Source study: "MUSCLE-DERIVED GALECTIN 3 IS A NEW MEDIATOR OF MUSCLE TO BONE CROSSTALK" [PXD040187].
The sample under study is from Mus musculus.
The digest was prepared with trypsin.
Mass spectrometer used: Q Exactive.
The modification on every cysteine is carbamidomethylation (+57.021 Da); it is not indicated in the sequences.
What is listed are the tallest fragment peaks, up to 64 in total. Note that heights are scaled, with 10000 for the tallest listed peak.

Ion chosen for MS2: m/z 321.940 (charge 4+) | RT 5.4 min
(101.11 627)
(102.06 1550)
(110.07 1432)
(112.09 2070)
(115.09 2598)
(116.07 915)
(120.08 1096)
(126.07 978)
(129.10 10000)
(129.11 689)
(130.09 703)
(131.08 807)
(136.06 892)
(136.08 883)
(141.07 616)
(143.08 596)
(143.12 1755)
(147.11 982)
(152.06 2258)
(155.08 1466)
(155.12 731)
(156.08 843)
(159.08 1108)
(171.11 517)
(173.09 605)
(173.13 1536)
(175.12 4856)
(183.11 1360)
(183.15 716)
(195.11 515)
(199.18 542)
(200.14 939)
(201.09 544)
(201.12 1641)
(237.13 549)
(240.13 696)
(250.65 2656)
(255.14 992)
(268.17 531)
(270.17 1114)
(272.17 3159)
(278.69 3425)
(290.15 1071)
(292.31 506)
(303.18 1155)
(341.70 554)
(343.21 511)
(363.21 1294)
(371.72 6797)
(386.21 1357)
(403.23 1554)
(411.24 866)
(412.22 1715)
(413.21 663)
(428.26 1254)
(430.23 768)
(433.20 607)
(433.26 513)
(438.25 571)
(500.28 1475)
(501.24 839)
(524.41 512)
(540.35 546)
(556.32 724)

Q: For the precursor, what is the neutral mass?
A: The expression (m/z − 1.00728) × 4 evaluates to 1283.731 Da.

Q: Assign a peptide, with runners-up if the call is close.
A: KAETIGEKRPR
Confidence: firm

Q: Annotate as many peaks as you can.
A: 101.11: a(1); 102.06: Imm-E; 112.09: Imm-R-NH3; 175.12: y(1); 183.11: b(2)-NH3; 200.14: b(2); 255.14: y(2)-NH3; 270.17: y(4)-NH3^2; 272.17: y(2); 278.69: y(4)^2; 343.21: y(5)^2; 363.21: y(6)-NH3^2; 371.72: y(6)^2; 386.21: y(10)^3; 411.24: y(3)-NH3; 412.22: b(4)-H2O; 413.21: b(4)-NH3; 428.26: y(7)^2; 430.23: b(4)

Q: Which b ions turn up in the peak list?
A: b2 and b4.